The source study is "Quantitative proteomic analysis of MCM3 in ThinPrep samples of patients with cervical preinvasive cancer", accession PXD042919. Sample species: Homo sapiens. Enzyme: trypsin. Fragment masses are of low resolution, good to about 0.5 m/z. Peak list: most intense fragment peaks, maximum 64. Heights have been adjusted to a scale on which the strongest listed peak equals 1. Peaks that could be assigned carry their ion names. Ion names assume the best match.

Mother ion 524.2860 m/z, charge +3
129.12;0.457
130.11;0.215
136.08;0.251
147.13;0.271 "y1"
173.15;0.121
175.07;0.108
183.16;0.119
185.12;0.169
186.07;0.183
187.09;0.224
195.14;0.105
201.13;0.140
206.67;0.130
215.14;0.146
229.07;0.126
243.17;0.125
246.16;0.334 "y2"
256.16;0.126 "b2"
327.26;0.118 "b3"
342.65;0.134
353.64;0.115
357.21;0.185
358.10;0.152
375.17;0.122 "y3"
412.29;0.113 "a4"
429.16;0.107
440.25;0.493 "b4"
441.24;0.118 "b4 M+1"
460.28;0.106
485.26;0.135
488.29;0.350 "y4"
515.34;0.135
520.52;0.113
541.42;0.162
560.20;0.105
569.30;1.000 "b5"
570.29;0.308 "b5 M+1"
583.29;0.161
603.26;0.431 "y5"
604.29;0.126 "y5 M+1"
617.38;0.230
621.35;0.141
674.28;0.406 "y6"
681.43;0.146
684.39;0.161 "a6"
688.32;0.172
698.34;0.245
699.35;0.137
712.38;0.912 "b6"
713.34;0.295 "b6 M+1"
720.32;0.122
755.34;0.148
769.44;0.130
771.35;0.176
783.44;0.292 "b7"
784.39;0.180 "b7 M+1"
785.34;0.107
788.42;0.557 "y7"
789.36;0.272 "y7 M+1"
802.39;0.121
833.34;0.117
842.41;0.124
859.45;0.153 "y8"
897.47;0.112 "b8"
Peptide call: VRALEE[Methyl]ANADLEVK [low, 60%]; or VRALE[Methyl]EANADLEVK [very low, 30%]
Localization is not certain.
Measured neutral mass: 1569.836 Da